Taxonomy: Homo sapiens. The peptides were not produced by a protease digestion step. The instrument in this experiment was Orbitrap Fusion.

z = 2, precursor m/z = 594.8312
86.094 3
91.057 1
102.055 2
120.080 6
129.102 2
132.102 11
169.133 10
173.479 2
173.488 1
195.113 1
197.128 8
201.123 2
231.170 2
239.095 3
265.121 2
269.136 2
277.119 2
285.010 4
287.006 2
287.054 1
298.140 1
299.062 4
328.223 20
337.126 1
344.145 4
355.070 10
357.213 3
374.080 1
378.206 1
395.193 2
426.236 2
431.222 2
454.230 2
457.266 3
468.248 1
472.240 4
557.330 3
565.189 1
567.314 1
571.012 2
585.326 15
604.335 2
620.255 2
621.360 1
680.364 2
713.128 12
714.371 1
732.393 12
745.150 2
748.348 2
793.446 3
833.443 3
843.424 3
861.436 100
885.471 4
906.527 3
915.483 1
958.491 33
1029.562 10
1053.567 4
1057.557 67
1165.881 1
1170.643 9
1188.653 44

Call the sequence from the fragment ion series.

The precursor, m/z 594.8312 with charge state 2+, has neutral mass 1187.648 Da.

y series, C-terminal residue first, counted from water plus a proton (19.018):
y1 132.102: +113.084 = L/I
y2 231.170: +99.068 = V
y3 328.223: +97.053 = P
y4 457.266: +129.043 = E
y5 604.335: +147.069 = F
Subtracting the last y ion from MH+: 584.32 = a gap, not read here

b ladder from the N-terminus, baseline proton = 1.007:
b ion 357.213: +356.206 = a gap, not read here
b ion 472.240: +115.027 = D
b ion 585.326: +113.086 = L/I
b ion 732.393: +147.067 = F
b ion 861.436: +129.043 = E
b ion 958.491: +97.055 = P
b ion 1057.557: +99.066 = V
From: last b ion; to: whole peptide (MH+ - H2O); difference: 113.09 = L/I

So far the sequence reads [gap 356.206]DLFEPVL, with masses in place of the unread parts. L stands for leucine or isoleucine, which have the same mass.

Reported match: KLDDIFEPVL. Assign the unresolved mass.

Gap 356.206 -> KLD (356.206)
The whole peptide comes to 1187.644 Da, against 1187.648 measured.

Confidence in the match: almost certain
Annotation: 102.055 is Imm-E; 120.080 is Imm-F; 132.102 is y1; 169.133 is internal-PV-CO; 197.128 is internal-PV; 231.170 is y2; 277.119 is internal-FE; 328.223 is y3; 344.145 is internal-LDD; 357.213 is b3; 431.222 is b7++; 454.230 is b4-H2O; 457.266 is y4; 472.240 is b4; 557.330 is a5; 567.314 is b5-H2O; 585.326 is b5; 604.335 is y5; 732.393 is b6; 833.443 is a7; 843.424 is b7-H2O; 861.436 is b7; 958.491 is b8; 1029.562 is a9; 1057.557 is b9; 1188.653 is precursor